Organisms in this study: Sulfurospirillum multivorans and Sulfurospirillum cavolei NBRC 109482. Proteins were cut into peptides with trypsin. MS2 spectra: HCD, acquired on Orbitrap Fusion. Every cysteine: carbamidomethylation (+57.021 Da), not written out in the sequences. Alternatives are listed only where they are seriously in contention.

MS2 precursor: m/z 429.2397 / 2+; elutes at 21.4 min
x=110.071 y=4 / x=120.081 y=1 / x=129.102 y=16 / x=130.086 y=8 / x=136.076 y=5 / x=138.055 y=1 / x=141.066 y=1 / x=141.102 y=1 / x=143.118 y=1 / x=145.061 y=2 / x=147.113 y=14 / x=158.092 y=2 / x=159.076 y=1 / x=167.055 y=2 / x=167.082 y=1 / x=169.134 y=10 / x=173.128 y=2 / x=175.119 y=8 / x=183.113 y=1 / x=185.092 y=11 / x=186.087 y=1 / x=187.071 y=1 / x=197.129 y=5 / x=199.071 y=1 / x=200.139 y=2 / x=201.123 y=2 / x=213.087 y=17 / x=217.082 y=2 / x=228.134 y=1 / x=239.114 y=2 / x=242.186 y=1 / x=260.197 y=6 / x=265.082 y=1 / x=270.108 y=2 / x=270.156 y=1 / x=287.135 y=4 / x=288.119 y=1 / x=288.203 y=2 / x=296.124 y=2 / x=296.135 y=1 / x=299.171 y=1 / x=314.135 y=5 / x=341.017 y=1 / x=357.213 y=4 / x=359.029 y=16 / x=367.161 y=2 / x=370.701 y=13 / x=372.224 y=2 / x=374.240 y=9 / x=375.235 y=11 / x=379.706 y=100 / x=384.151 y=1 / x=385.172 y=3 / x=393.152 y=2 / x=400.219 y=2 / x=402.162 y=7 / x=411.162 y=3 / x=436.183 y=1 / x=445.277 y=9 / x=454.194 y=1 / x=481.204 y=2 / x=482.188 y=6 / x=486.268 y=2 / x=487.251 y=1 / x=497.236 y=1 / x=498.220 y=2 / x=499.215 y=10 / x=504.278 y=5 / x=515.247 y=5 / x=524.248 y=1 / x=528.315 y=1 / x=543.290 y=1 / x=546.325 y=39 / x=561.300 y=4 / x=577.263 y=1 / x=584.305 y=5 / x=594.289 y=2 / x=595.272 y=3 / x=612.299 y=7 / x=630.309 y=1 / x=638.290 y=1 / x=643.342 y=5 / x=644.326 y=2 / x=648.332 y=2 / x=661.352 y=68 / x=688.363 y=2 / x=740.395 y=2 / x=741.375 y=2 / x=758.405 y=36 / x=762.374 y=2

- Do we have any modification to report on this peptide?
  No modification to report.

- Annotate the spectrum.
  147.11 -> y1 +K, 260.20 -> y2 +L, 374.24 -> y3 +N, 445.28 -> y4 +A, 546.33 -> y5 +T, 661.35 -> y6 +D, 758.41 -> y7 +P, 379.71 -> y7 2+, 197.13 -> b2 +VP, 129.10 -> y1-H2O, 130.09 -> y1-NH3, 242.19 -> y2-H2O, 357.21 -> y3-NH3, 528.32 -> y5-H2O, 643.34 -> y6-H2O, 644.33 -> y6-NH3, 740.40 -> y7-H2O, 741.38 -> y7-NH3, 370.70 -> y7-H2O 2+, 169.13 -> a2, 158.09 -> int(AN-CO), 185.09 -> int(PD-CO), 186.09 -> int(AN), 199.07 -> int(DT-H2O), 200.14 -> int(NL-CO), 213.09 -> int(PD), 217.08 -> int(DT), 228.13 -> int(NL), 270.11 -> int(DTA-H2O), 287.14 -> int(TAN), 288.12 -> int(DTA), 296.12 -> int(PDT-H2O), 299.17 -> int(ANL), 314.14 -> int(PDT), 385.17 -> int(PDTA), 400.22 -> int(TANL), 402.16 -> int(DTAN), 499.22 -> int(PDTAN), 612.30 -> int(PDTANL)

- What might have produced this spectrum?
  VPDTANLK (very strong, 99%)
Probably co-isolated: DGTHINSGESIR, charge 3, m/z 429.21; its peaks: 175.12 -> y1, 288.20 -> y2, 375.24 -> y3, 411.16 -> b4, 504.28 -> y4, 524.25 -> b5, 561.30 -> y5, 638.29 -> b6, 648.33 -> y6, 762.37 -> y7